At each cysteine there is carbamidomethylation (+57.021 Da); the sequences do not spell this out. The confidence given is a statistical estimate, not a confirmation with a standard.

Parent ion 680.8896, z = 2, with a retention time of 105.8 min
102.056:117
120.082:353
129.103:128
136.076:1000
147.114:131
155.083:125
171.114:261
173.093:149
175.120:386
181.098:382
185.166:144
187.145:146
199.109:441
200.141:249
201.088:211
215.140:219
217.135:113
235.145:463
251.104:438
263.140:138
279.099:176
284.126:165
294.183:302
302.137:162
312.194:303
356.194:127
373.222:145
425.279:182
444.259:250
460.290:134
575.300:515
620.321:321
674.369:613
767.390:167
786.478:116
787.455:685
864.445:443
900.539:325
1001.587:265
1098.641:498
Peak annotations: y_1 = 175.120, y_3 = 373.222, y_4 = 444.259, y_5 = 575.300, y_6 = 674.369, y_7 = 787.455, y_8 = 900.539, y_9 = 1001.587, y_10 = 1098.641, b_2 = 263.140, b_7 = 786.478, y_3-NH3 = 356.194, a_2 = 235.145, int. PT-CO = 171.114, int. PT-H2O = 181.098, int. TI-CO = 187.145, int. PT = 199.109, int. TI = 215.140, int. PTI-H2O = 294.183, int. PTI = 312.194, int. PTIL = 425.279, imm Y = 136.076
Ranking:
1. VYPTILVMAPTR [0.99]
PTMs: none
Formula: C63H105N15O16S
Calculated monoisotopic mass: 1359.7584 Da
Share of listed intensity explained: 68%
Backbone bonds with an ion: 9 of 11
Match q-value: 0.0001
Organism: Candida albicans

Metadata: Taxonomy: Candida albicans. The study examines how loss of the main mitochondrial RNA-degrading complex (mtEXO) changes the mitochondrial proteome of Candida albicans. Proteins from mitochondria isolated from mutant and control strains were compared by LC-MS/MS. Sample details: material: isolated mitochondria; extract: FASP trypsin digest. Proteolytic enzyme: trypsin. Spectra were recorded on LTQ Orbitrap Elite using HCD fragmentation.